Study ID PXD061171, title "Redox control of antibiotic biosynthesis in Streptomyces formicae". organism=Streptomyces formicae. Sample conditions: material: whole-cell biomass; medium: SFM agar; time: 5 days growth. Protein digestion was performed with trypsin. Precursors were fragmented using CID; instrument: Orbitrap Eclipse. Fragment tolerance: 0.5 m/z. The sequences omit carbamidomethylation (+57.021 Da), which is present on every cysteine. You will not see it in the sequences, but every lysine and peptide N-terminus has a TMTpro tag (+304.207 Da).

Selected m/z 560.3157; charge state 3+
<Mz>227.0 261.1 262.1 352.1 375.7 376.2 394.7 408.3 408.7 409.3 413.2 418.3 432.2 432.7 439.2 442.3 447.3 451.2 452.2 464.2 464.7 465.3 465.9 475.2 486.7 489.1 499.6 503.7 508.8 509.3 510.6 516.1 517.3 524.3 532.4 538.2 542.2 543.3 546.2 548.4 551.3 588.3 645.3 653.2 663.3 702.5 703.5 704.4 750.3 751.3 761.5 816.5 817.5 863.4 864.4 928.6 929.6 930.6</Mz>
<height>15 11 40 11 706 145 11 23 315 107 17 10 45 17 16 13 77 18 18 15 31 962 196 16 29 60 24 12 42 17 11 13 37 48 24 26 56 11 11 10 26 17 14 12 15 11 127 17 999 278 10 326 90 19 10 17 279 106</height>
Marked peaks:
| m/z | ion |
|---|---|
| 262.1 | y2 +SR |
| 524.3 | y4 +FD |
| 750.3 | y6 +PE |
| 375.7 | y6++ |
| 432.2 | y7++ +L |
| 489.1 | y8++ +L |
| 703.5 | b4 |
| 816.5 | b5 +L |
| 408.7 | b5++ |
| 929.6 | b6 +L |
| 465.3 | b6++ |
| 447.3 | a2 |
| 704.4 | b4 M+1 |
| 751.3 | y6 M+1 |
| 817.5 | b5 M+1 |
| 930.6 | b6 M+1 |
Peptide: GLLDLLPEFDSR
Estimated confidence: very high
Theoretical neutral mass: 1677.9262 Da | Share of listed intensity explained: 79% | Cleavages seen: 5 of 11 | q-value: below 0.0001 | Protein: Uncharacterized protein (KY5_3950, A0A291QBM5) | Precursor neutral mass: 1677.925 Da